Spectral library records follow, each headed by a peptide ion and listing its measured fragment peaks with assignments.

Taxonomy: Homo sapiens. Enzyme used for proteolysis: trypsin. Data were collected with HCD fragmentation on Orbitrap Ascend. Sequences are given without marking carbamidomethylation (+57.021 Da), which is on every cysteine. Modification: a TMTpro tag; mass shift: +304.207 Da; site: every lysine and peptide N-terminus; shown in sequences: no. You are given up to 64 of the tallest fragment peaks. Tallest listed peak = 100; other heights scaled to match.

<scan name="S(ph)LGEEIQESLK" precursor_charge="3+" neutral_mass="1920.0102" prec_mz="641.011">
<Mz>124.490 167.555 173.128 177.386 179.719 197.128 241.081 242.150 248.194 253.585 327.128 337.197 366.992 380.874 451.320 452.729 487.321 544.343 564.405 607.794 644.666 651.434 673.382 771.359 780.478 802.425 891.503 893.757 900.401 908.534 915.508 953.090 985.493 1013.489 1335.860 1516.315</Mz>
<height>8 9 11 8 9 11 21 20 12 8 11 14 10 11 100 10 13 17 41 9 10 51 26 25 31 78 11 9 86 26 28 9 10 19 11 12</height>
<label>"" "" "" "" "" "" "" "int IQ" "" "" "" "" "" "" "y1" "" "b2-H3PO4" "b3-H3PO4" "y2" "" "" "y3" "b4-H3PO4" "b4" "y4" "b5-H3PO4" "y5-NH3" "" "b5" "y5" "b6-H3PO4" "" "a6" "b6" "" ""</label>
</scan>
Confidence in the match: confident

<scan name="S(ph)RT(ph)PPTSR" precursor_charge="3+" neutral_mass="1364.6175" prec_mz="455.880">
<Mz>156.076 158.092 175.119 245.124 251.674 265.672 274.677 279.155 285.196 293.193 298.677 302.198 306.690 307.190 316.196 322.240 333.206 342.153 342.181 355.677 356.179 363.198 365.183 374.236 375.886 378.881 384.557 384.886 390.227 390.561 396.565 400.218 401.201 402.568 417.217 420.240 423.220 442.240 443.224 452.236 453.236 458.254 460.251 495.266 495.761 497.272 499.267 504.272 504.770 505.270 507.276 513.279 513.307 514.277 516.281 539.294 540.275 557.272 557.303 590.311 613.374 640.340 658.352 737.365</Mz>
<height>3 4 12 3 4 9 2 4 2 5 2 14 2 85 8 2 8 2 17 3 34 2 2 3 2 2 5 7 3 100 38 2 4 2 5 4 10 2 2 2 3 2 11 3 2 4 3 3 8 8 8 4 2 4 2 4 5 3 86 2 3 2 2 3</height>
<label>"" "y1-NH3" "y1" "y2-NH3" "" "b2-H3PO4^2+" "" "y5^2+" "" "" "" "" "" "" "" "" "" "" "" "" "b3-H3PO4^2+" "y3" "" "" "" "" "" "" "" "" "" "" "" "" "" "" "precursor-H3PO4^3+" "y4-H2O" "y4-NH3" "" "b5-H3PO4^2+" "" "y4" "" "" "" "" "" "" "" "" "" "" "" "" "y5-H2O" "y5-NH3" "" "y5" "" "" "y6-H3PO4" "" ""</label>
</scan>
Confidence in the match: confident

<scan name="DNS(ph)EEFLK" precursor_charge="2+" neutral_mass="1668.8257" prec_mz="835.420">
<Mz>173.150 175.119 230.170 232.177 233.180 260.113 305.214 388.289 420.241 426.162 451.320 534.285 564.405 565.364 590.312 591.314 603.306 635.266 664.431 704.357 711.473 729.444 732.348 777.425 777.916 786.430 795.436 822.504 826.415 840.513 861.390 879.402 915.576 959.364 969.556 980.560 981.559 1008.459 1038.576 1106.434 1121.540 1139.550 1152.622 1219.521 1250.604 1267.648 1339.687 1342.698 1393.697 1396.716 1398.719 1409.728 1410.720 1411.720 1414.725 1416.738 1417.735 1428.734 1432.746 1433.748 1434.746 1508.706 1512.711 1513.706</Mz>
<height>2 2 9 2 2 2 4 2 12 2 17 4 7 2 2 3 7 3 2 2 7 2 4 8 2 100 28 2 5 4 6 2 2 3 4 2 4 6 4 2 7 3 7 4 2 2 2 4 3 3 3 5 11 11 10 13 13 4 2 2 3 2 2 3</height>
<label>"" "" "" "" "" "" "intact tag" "" "b1" "" "y1" "b2" "y2" "" "" "" "b3-H3PO4" "" "" "" "y3" "" "b4-H3PO4" "" "" "precursor-H3PO4^2+" "" "y4-H2O" "precursor-H2O^2+" "y4" "b5-H3PO4" "" "" "b5" "y5" "" "" "b6-H3PO4" "y6-H3PO4" "b6" "b7-H3PO4" "" "y7-H3PO4" "b7" "y7" "" "" "" "" "" "" "" "" "" "" "" "" "" "" "" "" "" "" ""</label>
</scan>
Confidence in the match: confident

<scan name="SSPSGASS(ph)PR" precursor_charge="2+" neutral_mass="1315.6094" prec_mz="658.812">
<Mz>175.119 230.170 255.145 272.171 376.161 392.246 393.188 479.279 585.812 591.814 592.305 594.818 600.818 609.823 618.829 649.807 663.363 720.384 740.368 763.426 791.422 827.400 878.452 929.465 947.475 1026.500 1027.495 1028.492 1031.503 1032.505 1033.510 1039.492 1040.491 1043.500 1044.506 1045.512 1056.504 1057.503 1058.502 1061.513 1063.521 1075.512 1155.480 1156.480 1161.498</Mz>
<height>6 1 2 34 2 3 1 4 1 2 1 32 36 100 14 3 1 2 2 2 7 1 1 5 19 1 3 3 2 2 2 3 3 2 2 3 2 6 7 4 5 1 1 2 1</height>
<label>"y1" "" "y2-NH3" "y2" "" "b1" "" "b2" "" "" "" "" "" "precursor-H3PO4^2+" "" "precursor-H2O^2+" "b4" "b5" "y8-H3PO4" "a6" "b6" "y9-H3PO4" "b7" "" "b8-H3PO4" "" "" "" "" "" "" "" "" "" "" "" "" "" "" "" "" "" "" "" ""</label>
</scan>
Confidence in the match: confident

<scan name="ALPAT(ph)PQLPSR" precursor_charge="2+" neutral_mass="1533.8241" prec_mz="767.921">
<Mz>175.119 226.118 230.170 305.214 339.202 342.176 348.256 359.203 376.251 461.340 472.287 483.289 489.335 590.328 657.424 679.388 680.371 697.398 709.925 710.418 718.930 727.935 735.065 740.462 758.472 758.912 780.434 948.524 966.534 1046.501 1061.608 1078.659 1079.621 1132.645 1176.633 1207.690 1258.698 1264.715 1274.719 1275.717 1276.716 1279.726 1280.730 1281.735 1282.734 1293.728 1297.738 1299.745 1373.696 1374.691 1377.711 1379.710 1380.707</Mz>
<height>2 3 2 2 1 4 3 9 17 3 3 1 25 1 2 2 2 56 5 1 100 40 2 27 2 3 3 15 4 3 5 2 1 1 1 2 1 2 2 8 9 6 6 11 12 3 2 3 1 1 1 2 2</height>
<label>"y1" "int PQ" "" "intact tag" "int PQL" "y3-NH3" "a1" "y3" "b1" "a2" "y4" "" "b2" "" "b4" "y6-H2O" "y6-NH3" "y6" "" "" "precursor-H3PO4^2+" "" "" "b5-H3PO4" "" "precursor-H2O^2+" "y7-H3PO4" "y9-H3PO4" "" "y9" "y10-H3PO4" "b8-H3PO4" "" "" "b8" "" "" "" "" "" "" "" "" "" "" "" "" "" "" "" "" "" ""</label>
</scan>
Confidence in the match: confident